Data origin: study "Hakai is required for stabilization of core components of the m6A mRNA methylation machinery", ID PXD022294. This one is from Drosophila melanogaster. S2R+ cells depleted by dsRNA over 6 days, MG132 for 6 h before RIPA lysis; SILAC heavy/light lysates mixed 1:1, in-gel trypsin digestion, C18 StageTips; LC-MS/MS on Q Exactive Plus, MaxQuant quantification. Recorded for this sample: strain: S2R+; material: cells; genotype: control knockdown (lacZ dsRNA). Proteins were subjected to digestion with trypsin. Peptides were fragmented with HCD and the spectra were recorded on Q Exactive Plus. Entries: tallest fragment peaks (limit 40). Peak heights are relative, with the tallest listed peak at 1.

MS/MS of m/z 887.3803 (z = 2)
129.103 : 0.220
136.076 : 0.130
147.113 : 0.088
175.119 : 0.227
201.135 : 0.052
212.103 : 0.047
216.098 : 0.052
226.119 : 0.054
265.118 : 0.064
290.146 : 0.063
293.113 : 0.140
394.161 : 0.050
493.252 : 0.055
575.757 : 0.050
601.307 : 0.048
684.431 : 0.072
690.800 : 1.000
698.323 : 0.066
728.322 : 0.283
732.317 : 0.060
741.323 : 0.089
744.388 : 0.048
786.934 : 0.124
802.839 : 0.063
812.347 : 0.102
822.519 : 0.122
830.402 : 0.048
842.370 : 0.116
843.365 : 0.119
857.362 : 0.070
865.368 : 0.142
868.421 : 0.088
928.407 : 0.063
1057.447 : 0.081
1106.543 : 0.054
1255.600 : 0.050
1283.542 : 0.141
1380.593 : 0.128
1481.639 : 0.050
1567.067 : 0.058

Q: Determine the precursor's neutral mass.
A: First m/z − 1.00728, then × 2: 1772.746 Da.

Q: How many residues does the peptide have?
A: 14 residues long.

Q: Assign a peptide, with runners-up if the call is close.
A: YETPPEEAEPPC(nem)MR
Conf.: 0.99

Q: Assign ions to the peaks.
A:
* 690.800 = y11++
* 728.322 = y5+
* 175.119 = y1+
* 1283.542 = y10+
* 293.113 = b2+
* 136.076 = imm Y
* 1380.593 = y11+
* 741.323 = y12++
* 1057.447 = y8+
* 857.362 = y6+
* 265.118 = a2+
* 928.407 = y7+
* 732.317 = y12-H2O++
* 1481.639 = y12+
* 394.161 = b3+